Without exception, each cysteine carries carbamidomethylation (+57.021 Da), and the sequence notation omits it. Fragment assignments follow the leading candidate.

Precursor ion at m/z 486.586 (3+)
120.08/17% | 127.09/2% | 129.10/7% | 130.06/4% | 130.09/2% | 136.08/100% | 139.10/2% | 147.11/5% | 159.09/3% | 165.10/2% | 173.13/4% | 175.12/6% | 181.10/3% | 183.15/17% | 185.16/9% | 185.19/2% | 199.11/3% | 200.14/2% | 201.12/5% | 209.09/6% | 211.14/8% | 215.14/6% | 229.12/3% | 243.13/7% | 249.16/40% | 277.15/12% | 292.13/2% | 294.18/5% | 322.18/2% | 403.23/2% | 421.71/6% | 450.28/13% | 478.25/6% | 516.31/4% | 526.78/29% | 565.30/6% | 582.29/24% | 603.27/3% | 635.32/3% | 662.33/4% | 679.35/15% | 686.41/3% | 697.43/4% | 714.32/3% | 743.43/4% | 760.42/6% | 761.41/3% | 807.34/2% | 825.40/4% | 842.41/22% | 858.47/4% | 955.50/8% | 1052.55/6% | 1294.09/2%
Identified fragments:
- Imm-Y, 136.08
- a2, 249.16
- y8 2+, 526.78
- y9-H2O 2+, 582.29
- y6, 842.41
- Imm-F, 120.08
- internal PL-CO, 183.15
- y5, 679.35
- y3, 450.28
- b2, 277.15
- y7, 955.50
- internal PL, 211.14
- y1-H2O, 129.10
- internal LE, 243.13
- y7 2+, 478.25
- internal LE-CO, 215.14
- y8, 1052.55
- y4, 565.30
- y6 2+, 421.71
- y1, 147.11
- y5-NH3, 662.33
- y1-NH3, 130.09
Call: YLEPLYNDFRK
Match confidence: 99%
Elemental formula: C69H100N16O19
Monoisotopic mass: 1456.7351 Da
Explained intensity: 76%
Cleavages seen: 8 of 10
From protein: Pre-mRNA-splicing factor 38 (prp-38, Q18942)
Observed mass: 1456.736 Da

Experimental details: Source species: Caenorhabditis elegans. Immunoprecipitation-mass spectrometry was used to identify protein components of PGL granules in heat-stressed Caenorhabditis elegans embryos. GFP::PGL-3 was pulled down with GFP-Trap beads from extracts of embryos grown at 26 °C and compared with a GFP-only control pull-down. Conditions of this sample: material: embryos; treatment: heat stress (26 °C); extract: GFP-Trap immunoprecipitation. Enzymatic digestion was performed using trypsin. Note that the data were acquired on Orbitrap Exploris 480 with HCD fragmentation.